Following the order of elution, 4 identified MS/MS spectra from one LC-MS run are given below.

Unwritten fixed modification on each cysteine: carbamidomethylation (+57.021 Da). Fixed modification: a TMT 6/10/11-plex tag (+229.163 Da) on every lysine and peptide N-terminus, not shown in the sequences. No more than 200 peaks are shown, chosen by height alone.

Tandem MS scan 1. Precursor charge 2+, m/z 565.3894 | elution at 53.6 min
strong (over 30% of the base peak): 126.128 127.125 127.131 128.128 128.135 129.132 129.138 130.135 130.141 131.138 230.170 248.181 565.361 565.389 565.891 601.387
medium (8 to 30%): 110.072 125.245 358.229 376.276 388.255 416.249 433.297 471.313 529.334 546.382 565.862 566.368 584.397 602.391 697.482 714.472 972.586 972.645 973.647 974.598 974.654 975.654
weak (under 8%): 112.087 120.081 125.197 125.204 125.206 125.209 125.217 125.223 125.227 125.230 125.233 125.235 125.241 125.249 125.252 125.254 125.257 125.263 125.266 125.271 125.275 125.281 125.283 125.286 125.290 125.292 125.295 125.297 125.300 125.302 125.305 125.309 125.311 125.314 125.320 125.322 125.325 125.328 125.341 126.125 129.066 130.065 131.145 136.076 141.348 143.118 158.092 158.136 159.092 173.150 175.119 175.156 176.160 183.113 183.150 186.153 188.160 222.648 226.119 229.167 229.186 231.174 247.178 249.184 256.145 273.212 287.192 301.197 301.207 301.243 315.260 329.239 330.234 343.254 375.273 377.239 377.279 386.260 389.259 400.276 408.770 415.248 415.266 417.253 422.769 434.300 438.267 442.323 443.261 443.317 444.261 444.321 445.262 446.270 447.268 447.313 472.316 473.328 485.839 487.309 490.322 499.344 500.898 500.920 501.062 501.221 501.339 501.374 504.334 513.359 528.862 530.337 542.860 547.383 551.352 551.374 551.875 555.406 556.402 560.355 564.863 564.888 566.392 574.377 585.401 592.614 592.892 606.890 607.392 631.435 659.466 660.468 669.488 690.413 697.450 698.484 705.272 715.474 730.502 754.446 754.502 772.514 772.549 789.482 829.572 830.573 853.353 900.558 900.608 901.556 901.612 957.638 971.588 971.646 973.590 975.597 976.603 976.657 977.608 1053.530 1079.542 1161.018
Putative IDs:
#1 AGLIIGK 99%
Monoisotopic mass: 1128.7636 Da
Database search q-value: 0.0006
Marked peaks: prec^2+ 565.389; intact tag 230.170; reporter 128.128; reporter 130.135; reporter 129.132; reporter 129.138; reporter 127.131; reporter 127.125; prec^2+ isotope 565.891; reporter 130.141; reporter 128.135; reporter 126.128; reporter 131.138; y1 376.276; b4 584.397; b3 471.313; y3 546.382; y2 433.297; b5 697.482; b2 358.229; y6 829.572; b1 301.207; y4 659.466; prec^2+ 2nd isotope 566.392; a3 443.317; a1 273.212; b4 isotope 585.401; intact tag isotope 231.174; b6 754.502; a4 556.402; y2 isotope 434.300; y6 isotope 830.573; b5 isotope 698.484; y4 isotope 660.468; b3 isotope 472.316; y1 isotope 377.279; reporter 126.125; y3 isotope 547.383; y4^2+ 330.234; y5 772.549; a5 669.488; a3 isotope 444.321; reporter 131.145

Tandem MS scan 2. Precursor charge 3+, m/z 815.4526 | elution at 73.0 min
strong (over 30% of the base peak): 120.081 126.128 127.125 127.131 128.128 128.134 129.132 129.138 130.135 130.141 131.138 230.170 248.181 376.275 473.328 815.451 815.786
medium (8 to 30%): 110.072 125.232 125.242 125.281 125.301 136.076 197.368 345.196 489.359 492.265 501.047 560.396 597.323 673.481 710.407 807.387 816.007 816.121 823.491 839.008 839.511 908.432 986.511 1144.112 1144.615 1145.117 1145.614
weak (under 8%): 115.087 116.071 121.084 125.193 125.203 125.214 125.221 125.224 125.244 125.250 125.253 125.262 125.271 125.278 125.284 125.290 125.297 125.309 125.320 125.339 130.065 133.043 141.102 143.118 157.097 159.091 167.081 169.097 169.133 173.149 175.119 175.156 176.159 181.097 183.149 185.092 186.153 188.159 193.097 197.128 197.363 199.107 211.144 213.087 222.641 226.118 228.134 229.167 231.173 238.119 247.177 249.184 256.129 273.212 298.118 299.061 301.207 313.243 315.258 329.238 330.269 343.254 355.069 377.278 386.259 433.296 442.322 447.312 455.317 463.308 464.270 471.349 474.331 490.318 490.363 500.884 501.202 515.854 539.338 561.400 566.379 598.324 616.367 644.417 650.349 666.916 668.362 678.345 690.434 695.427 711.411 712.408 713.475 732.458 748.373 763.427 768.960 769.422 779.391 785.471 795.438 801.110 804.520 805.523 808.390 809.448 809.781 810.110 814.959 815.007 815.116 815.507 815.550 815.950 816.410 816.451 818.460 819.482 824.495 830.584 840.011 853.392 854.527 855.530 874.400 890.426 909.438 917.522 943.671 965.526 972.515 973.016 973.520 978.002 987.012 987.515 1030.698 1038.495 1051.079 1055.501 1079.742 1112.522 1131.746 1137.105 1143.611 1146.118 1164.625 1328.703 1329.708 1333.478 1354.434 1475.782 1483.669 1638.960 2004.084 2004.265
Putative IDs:
#1 DFWETFGSNTSLKPK 99%
Monoisotopic mass: 2443.3356 Da
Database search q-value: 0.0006
Marked peaks: intact tag 230.170; reporter 129.132; reporter 128.128; y2 473.328; reporter 128.134; reporter 130.135; prec^3+ 815.451; reporter 127.131; prec^3+ isotope 815.786; reporter 129.138; y1 376.275; reporter 130.141; reporter 131.138; reporter 127.125; reporter 126.128; imm. F 120.081; prec^3+ 2nd isotope 816.121; b1 345.196; b2 492.265; b4 807.387; b5 908.432; b13^2+ 986.511; b3 678.345; prec-18^3+ isotope 809.781; prec-18^3+ 809.448; b4 isotope 808.390; y9^2+ 695.427; imm. W 159.091; y2 isotope 474.331; a2 464.270; intact tag isotope 231.173; b13^2+ isotope 987.012; b5-18 890.426; a3 650.349; prec-18^3+ 2nd isotope 810.110; y1 isotope 377.278; y3 830.584; b7 1112.522; a4 779.391; y11^2+ 819.482; y5^2+ 515.854; imm. F isotope 121.084; prec^3+ 3rd isotope 816.451; b6 1055.501; b5 isotope 909.438; y10^2+ 768.960; b13^2+ 2nd isotope 987.515; y5 1030.698; y2-18 455.317; y6^2+ 566.379; y8^2+ 666.916; b13-17^2+ 978.002; b11-18 1483.669; y6 1131.746; y4 943.671

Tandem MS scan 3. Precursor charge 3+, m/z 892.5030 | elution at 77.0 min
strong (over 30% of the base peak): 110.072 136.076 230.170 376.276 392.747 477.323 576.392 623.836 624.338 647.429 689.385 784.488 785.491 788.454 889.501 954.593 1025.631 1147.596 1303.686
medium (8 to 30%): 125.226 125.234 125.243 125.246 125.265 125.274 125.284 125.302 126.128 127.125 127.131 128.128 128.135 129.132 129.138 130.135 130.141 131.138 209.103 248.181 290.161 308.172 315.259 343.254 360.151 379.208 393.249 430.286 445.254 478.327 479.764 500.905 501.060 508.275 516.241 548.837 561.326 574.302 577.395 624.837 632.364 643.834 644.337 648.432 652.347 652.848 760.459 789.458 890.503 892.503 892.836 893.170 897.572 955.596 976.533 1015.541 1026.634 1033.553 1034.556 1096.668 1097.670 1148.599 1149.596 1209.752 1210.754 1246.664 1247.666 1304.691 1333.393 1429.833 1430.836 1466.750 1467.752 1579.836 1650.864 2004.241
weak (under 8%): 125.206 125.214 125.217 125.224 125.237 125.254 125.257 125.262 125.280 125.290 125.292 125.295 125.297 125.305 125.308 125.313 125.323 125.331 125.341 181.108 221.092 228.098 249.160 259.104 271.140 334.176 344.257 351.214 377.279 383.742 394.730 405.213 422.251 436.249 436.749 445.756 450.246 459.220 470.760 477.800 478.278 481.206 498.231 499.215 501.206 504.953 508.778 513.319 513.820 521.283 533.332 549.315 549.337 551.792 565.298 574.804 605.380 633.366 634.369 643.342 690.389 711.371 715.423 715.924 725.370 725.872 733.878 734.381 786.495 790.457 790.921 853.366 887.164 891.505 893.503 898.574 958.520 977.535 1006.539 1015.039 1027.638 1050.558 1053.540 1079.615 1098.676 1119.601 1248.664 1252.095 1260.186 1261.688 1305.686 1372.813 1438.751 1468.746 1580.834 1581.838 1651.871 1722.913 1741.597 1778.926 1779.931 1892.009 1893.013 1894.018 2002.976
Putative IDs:
#1 ISMAGVTSGNVGYLAAGIHAVTK 99%
Monoisotopic mass: 2674.4882 Da
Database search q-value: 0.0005
Marked peaks: y4 647.429; y3 576.392; y5 784.488; b6 788.454; y2 477.323; y5^2+ 392.747; b10 1147.596; b5 689.385; y7 954.593; intact tag 230.170; imm. H 110.072; b7 889.501; b12 1303.686; y8 1025.631; y1 376.276; imm. Y 136.076; y5 isotope 785.491; reporter 130.135; b6 isotope 789.458; reporter 128.128; y9 1096.668; prec^3+ isotope 892.836; reporter 130.141; y4 isotope 648.432; prec^3+ 892.503; b11 1246.664; b10 isotope 1148.599; y7 isotope 955.596; y3 isotope 577.395; b4 632.364; reporter 129.138; int(HA) 209.103; reporter 127.131; y9 isotope 1097.670; b1 343.254; b12 isotope 1304.691; b3 561.326; prec^3+ 2nd isotope 893.170; reporter 129.132; y10 1209.752; y8 isotope 1026.634; y5^2+ isotope 393.249; reporter 126.128; reporter 128.135; b13 1466.750; b7 isotope 890.503; reporter 127.125; b8 976.533; int(TSGN) 360.151; b2 430.286; a6 760.459; y12 1429.833; reporter 131.138; b9 1033.553; int(GIH) 308.172; b13 isotope 1467.752; b9 isotope 1034.556; b9-18 1015.541; y12 isotope 1430.836; y2 isotope 478.327; y9^2+ 548.837; b14 1579.836; y6 897.572; b11 isotope 1247.666; a1 315.259; int(AGIH) 379.208; b15 1650.864; b10 2nd isotope 1149.596; y10 isotope 1210.754; b5 isotope 690.389; int(SGN) 259.104; b4 isotope 633.366; b8 isotope 977.535; y7^2+ 477.800; b15 isotope 1651.871; b17 1778.926; y11 1372.813; b8-18 958.520; y12^2+ isotope 715.924; y8^2+ 513.319; a13 1438.751; b18 isotope 1893.013; y6 isotope 898.574; b12 2nd isotope 1305.686; int(HA-28) 181.108; b14 isotope 1580.834; b6 2nd isotope 790.457; y1 isotope 377.279; prec^3+ 3rd isotope 893.503; y5 2nd isotope 786.495; a10 1119.601; y5-18^2+ 383.742; b11 2nd isotope 1248.664; b13 2nd isotope 1468.746; y12^2+ 715.423; y8^2+ isotope 513.820; int(GYL) 334.176; b19^2+ 1015.039; a3 533.332; b18 1892.009; int(GNV) 271.140; y8 2nd isotope 1027.638; b7 2nd isotope 891.505; int(GYLA) 405.213; b20^2+ 1050.558; b14 2nd isotope 1581.838; y10^2+ 605.380; int(GY) 221.092; y9 2nd isotope 1098.676; b4 2nd isotope 634.369; b1 isotope 344.257; y9^2+ isotope 549.337; b18 2nd isotope 1894.018; b17 isotope 1779.931

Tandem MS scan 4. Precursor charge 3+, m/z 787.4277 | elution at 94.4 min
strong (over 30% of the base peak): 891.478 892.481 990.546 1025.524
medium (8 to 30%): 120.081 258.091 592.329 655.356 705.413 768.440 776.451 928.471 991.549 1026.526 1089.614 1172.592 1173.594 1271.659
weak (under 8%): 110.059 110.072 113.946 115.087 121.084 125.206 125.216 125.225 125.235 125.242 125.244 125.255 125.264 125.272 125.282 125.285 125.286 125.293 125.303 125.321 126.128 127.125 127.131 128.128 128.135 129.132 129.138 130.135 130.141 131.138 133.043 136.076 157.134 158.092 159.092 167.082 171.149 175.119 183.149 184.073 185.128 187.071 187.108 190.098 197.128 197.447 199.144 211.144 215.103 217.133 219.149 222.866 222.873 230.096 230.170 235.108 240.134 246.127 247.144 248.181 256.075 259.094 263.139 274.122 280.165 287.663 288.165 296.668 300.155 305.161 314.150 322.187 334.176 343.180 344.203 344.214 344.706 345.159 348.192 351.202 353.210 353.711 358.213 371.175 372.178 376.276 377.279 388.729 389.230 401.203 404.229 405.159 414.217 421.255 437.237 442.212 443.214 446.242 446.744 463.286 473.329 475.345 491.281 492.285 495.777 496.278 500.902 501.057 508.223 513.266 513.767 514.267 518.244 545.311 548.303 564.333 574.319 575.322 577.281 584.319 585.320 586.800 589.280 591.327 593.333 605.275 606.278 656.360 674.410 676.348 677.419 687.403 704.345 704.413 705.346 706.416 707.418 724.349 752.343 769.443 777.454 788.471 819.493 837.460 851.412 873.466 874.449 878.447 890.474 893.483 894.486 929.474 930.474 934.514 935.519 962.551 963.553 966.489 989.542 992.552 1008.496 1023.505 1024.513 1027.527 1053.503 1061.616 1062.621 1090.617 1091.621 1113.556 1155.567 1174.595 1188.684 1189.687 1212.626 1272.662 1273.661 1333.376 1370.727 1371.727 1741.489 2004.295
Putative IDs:
#1 NFTLADVVVFPCIAYVFR 99%
Monoisotopic mass: 2359.2602 Da
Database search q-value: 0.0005
Marked peaks: b6 891.478; y8 1025.524; b6 isotope 892.481; b7 990.546; y8 isotope 1026.526; y9 1172.592; b3 592.329; b4 705.413; b8 1089.614; b7 isotope 991.549; int(PC) 258.091; imm. F 120.081; y10 1271.659; y9 isotope 1173.594; y7 928.471; y5 655.356; y6 768.440; b5 776.451; y10 isotope 1272.662; y1 175.119; int(PCI) 371.175; b8 isotope 1090.617; b2 491.281; b3-18 574.319; int(PCIA) 442.212; intact tag 230.170; y8 2nd isotope 1027.527; y4 584.319; y8^2+ 513.266; b4 isotope 706.416; b6 2nd isotope 893.483; y7 isotope 929.474; int(PC-28) 230.096; b3 isotope 593.333; reporter 128.128; reporter 127.131; y11 1370.727; y6 isotope 769.443; int(PCIAY) 605.275; reporter 130.135; y5 isotope 656.360; b9 1188.684; b5 isotope 777.454; reporter 131.138; int(LAD) 300.155; y2-17 305.161; y2 322.187; int(AD) 187.071; y9 2nd isotope 1174.595; y3 421.255; a7 962.551; imm. Y 136.076; reporter 130.141; reporter 128.135; y8^2+ isotope 513.767; b7 2nd isotope 992.552; int(VF-28) 219.149; reporter 127.125; int(VV) 199.144; reporter 129.132; reporter 129.138; reporter 126.128; b1 344.214; int(VV-28) 171.149; int(DV-28) 187.108; int(FPC) 405.159; int(PCIAYV) 704.345; y11 isotope 1371.727; int(CI-28) 246.127; b9 isotope 1189.687; a4 677.419; imm. C(cam) 133.043; int(CIA) 345.159; a2 463.286; y4 isotope 585.320; b6-17 874.449; b4-18 687.403; y8-17 1008.496; b2 isotope 492.285; int(AYV) 334.176; y8^2+ 2nd isotope 514.267; y1-17 158.092; int(IAY) 348.192; imm. F isotope 121.084; y10 2nd isotope 1273.661; int(DV) 215.103; int(PCIA) isotope 443.214; int(VF) 247.144; y7 2nd isotope 930.474; int(LA) 185.128; b8 2nd isotope 1091.621; int(AY) 235.108; int(CI) 274.122; int(PCIAY) isotope 606.278; b3-18 isotope 575.322; int(PC) isotope 259.094; y9^2+ 586.800; int(PCI) isotope 372.178; a8 1061.616; y9-17 1155.567; b6-18 873.466; a7 isotope 963.553; int(CIAY) 508.223; b6 3rd isotope 894.486; int(TLAD) 401.203; b4 2nd isotope 707.418; int(FPCI) 518.244; a3 564.333; y3-17 404.229; int(YV) 263.139; a8 isotope 1062.621; int(LA-28) 157.134; int(PCIAYV) isotope 705.346

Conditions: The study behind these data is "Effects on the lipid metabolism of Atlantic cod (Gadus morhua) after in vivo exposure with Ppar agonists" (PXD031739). The sample originates from Gadus morhua. Juvenile male Atlantic cod were injected with the Ppar agonists WY-14,643 or GW501516 at low and high dose, or with solvent control. Liver proteomics with TMT 10-plex labelling was used to study effects on lipid metabolism. Conditions of this sample: material: liver. Digestion of the proteins employed trypsin. Mass spectrometer: Q Exactive. Fragmentation method: HCD.